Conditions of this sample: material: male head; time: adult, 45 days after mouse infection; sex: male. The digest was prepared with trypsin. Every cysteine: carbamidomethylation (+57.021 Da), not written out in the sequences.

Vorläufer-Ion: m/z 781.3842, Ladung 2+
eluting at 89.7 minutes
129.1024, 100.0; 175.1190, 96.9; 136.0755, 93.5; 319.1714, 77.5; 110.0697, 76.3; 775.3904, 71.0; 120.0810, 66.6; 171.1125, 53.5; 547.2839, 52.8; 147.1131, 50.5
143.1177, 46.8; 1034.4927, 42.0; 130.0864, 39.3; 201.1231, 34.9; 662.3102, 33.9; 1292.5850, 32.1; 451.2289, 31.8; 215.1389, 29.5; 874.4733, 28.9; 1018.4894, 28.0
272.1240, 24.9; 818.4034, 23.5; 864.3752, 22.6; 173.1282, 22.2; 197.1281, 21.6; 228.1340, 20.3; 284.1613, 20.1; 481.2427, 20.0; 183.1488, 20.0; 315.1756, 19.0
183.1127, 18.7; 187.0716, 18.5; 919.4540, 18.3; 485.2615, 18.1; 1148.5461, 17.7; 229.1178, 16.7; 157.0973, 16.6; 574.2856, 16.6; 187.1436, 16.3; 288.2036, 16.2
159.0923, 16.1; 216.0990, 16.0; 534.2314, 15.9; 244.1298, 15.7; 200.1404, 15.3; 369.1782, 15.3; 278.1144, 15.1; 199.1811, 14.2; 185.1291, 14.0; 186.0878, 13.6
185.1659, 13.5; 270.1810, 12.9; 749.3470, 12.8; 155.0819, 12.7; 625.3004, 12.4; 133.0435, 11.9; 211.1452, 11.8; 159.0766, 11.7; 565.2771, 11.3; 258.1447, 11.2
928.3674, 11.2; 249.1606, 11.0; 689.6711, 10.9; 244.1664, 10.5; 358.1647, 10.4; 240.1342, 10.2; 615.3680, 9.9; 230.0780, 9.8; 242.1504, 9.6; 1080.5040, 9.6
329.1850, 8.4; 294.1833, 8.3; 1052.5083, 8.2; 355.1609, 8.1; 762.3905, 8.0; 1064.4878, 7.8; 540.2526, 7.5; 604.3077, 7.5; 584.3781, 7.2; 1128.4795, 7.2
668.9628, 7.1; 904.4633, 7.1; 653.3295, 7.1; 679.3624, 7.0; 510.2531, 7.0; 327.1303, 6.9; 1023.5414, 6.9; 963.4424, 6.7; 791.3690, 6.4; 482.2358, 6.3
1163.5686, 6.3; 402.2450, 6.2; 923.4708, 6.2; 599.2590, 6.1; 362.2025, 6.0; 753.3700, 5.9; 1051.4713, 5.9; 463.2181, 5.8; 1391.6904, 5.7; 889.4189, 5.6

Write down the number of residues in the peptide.
15 amino acid residues.

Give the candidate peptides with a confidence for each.
AVVGSNCVIDLDGSR
Confidence: confident, 99%

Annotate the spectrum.
imm. C(cam) 133.04, a2 143.12, b2 171.11, y1 175.12, int VGS 244.13, b3 270.18, y3 319.17, y5 547.28, y6 662.31, y7 775.39, y9 1034.49, y10 1148.55, y12 1292.59

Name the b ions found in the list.
b2 and b3.